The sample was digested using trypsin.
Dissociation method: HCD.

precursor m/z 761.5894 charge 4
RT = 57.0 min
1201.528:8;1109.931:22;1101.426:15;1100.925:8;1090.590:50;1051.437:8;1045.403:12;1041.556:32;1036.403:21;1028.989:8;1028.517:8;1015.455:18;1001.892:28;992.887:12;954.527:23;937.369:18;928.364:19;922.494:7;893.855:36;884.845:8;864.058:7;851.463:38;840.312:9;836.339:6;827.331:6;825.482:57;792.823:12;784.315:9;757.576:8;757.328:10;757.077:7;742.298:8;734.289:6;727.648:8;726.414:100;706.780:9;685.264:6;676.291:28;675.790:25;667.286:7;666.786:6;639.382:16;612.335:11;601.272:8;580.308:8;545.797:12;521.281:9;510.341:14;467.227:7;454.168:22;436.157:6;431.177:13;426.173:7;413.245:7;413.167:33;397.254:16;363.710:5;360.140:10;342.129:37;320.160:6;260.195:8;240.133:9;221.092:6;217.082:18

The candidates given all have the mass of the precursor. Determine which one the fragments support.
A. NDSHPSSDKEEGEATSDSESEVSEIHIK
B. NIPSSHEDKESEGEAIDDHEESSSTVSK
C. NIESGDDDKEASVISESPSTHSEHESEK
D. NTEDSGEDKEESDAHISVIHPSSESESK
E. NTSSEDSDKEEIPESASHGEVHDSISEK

Best fit: A
Matching b and y ions: 23 for A, 0 for B, 0 for C, 0 for D and 0 for E.

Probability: 0.99
Fragment ions: 217.082 (int. SE), 260.195 (y2), 363.710 (y6(2+)), 397.254 (y3), 413.245 (y7(2+)), 426.173 (a4), 436.157 (b4-H2O), 454.168 (b4), 467.227 (int. SEIH), 510.341 (y4), 521.281 (y9(2+)), 639.382 (y5), 706.780 (b13(2+)), 726.414 (y6), 742.298 (b14(2+)), 757.077 (prec-H2O(4+)), 757.328 (prec-NH3(4+)), 757.576 (prec-NH3(4+) iso1), 784.315 (b15-NH3(2+)), 792.823 (b15(2+)), 825.482 (y7), 827.331 (b16-H2O(2+)), 836.339 (b16(2+)), 840.312 (b8), 864.058 (y24(3+)), 884.845 (b17-H2O(2+)), 893.855 (b17(2+)), 928.364 (b18-H2O(2+)), 937.369 (b18(2+)), 954.527 (y8), 992.887 (b19-H2O(2+)), 1001.892 (b19(2+)), 1036.403 (b20-H2O(2+)), 1041.556 (y9), 1045.403 (b20(2+)), 1100.925 (b21-H2O(2+)), 1101.426 (b21-H2O(2+) iso1), 1109.931 (b21(2+))